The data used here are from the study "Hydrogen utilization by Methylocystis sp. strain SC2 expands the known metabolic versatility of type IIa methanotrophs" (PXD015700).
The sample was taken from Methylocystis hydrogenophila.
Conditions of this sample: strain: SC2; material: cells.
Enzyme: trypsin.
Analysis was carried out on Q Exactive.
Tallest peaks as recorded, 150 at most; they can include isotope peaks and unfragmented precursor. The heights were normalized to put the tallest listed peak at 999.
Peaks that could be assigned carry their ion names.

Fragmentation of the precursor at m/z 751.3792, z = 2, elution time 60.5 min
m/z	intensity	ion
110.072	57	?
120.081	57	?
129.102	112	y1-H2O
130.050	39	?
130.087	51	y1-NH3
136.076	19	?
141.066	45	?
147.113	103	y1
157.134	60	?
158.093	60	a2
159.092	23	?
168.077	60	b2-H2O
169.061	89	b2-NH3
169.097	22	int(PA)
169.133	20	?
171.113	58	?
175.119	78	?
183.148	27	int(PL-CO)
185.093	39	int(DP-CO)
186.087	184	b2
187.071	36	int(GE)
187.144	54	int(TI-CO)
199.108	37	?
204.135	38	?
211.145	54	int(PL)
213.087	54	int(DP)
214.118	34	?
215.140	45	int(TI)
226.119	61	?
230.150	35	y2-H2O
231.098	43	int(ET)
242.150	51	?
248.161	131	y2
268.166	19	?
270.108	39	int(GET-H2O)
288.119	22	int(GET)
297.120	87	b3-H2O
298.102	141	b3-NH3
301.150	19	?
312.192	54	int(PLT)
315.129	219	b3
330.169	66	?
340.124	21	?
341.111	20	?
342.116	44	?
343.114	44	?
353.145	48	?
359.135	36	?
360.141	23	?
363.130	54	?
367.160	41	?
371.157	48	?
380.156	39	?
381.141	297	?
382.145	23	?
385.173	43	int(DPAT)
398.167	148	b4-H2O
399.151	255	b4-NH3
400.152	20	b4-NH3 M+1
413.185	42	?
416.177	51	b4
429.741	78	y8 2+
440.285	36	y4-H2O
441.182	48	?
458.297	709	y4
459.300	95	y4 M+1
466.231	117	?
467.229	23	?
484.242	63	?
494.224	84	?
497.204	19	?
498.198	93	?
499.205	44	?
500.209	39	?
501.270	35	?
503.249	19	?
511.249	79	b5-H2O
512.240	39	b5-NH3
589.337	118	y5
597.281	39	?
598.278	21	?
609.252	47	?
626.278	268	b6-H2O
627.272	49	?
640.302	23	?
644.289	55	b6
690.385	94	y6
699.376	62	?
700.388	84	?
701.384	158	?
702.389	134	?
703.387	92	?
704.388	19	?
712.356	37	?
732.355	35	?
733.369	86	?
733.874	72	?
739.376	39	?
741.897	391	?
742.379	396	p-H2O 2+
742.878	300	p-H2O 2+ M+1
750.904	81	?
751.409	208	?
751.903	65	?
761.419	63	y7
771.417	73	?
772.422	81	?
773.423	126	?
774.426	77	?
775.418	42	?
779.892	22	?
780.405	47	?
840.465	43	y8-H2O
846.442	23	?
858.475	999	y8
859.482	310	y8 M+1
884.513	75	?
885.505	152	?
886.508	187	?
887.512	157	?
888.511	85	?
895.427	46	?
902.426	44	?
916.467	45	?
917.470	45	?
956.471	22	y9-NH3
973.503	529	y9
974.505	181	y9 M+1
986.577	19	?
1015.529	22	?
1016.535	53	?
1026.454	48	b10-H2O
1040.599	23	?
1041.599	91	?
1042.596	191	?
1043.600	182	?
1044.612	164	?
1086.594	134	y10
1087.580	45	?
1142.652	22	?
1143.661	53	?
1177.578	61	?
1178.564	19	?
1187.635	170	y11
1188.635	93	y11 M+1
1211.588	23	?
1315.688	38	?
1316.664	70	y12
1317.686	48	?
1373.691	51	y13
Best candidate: QGETIDPATMPLTK (prob. 99%)
Calculated mass: 1500.7494 Da
Mass error: -3.7 ppm
Share of listed intensity explained: 54%
Cleavages seen: 12 of 13
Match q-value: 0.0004
Measured neutral mass: 1500.744 Da